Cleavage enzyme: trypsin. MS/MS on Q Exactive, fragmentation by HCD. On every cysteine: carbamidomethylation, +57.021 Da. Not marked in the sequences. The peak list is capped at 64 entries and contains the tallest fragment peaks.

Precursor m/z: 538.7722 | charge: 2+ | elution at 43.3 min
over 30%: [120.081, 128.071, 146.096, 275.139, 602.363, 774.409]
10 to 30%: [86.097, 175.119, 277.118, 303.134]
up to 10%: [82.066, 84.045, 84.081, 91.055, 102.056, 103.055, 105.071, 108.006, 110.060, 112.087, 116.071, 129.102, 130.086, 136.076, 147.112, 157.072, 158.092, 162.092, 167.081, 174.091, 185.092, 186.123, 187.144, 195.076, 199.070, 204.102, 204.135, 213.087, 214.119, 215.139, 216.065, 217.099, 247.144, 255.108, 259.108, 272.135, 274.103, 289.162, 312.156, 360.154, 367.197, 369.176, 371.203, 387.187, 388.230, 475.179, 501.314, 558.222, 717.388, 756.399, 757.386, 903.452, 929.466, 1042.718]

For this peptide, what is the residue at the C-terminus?
The residue is arginine (R).

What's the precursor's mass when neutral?
1075.530 Da, which is the difference m/z − 1.00728 multiplied by 2.

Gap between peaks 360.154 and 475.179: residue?
That is a gap of 115.025, so it matches aspartate (D) (residue mass 115.027).

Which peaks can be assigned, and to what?
m/z 175.119: y1+
m/z 289.162: y2+
m/z 388.230: y3+
m/z 501.314: y4+
m/z 602.363: y5+
m/z 717.388: y6+
m/z 774.409: y7+
m/z 903.452: y8+
m/z 174.091: b1+
m/z 303.134: b2+
m/z 360.154: b3+
m/z 475.179: b4+
m/z 158.092: y1-NH3+
m/z 272.135: y2-NH3+
m/z 371.203: y3-NH3+
m/z 756.399: y7-H2O+
m/z 757.386: y7-NH3+
m/z 558.222: b5-H2O+
m/z 146.096: a1+
m/z 275.139: a2+
m/z 186.123: internal-VN-CO
m/z 187.144: internal-TL-CO
m/z 214.119: internal-VN
m/z 215.139: internal-TL
m/z 274.103: internal-GDT
m/z 387.187: internal-GDTL
m/z 84.045: Imm-E-H2O
m/z 86.097: Imm-L/I
m/z 102.056: Imm-E
m/z 112.087: Imm-R-NH3
m/z 120.081: Imm-F

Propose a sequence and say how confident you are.
[+26.0157]-FEGDTLVNR
Confidence: good
Also possible: none

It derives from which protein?
Green fluorescent protein (GFP, P42212, Aequorea victoria), residues 114 to 122.

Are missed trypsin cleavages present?
No, none.

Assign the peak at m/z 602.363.
At m/z 602.363: y5+, corresponding to the last 5 residues (TLVNR), charge 1+.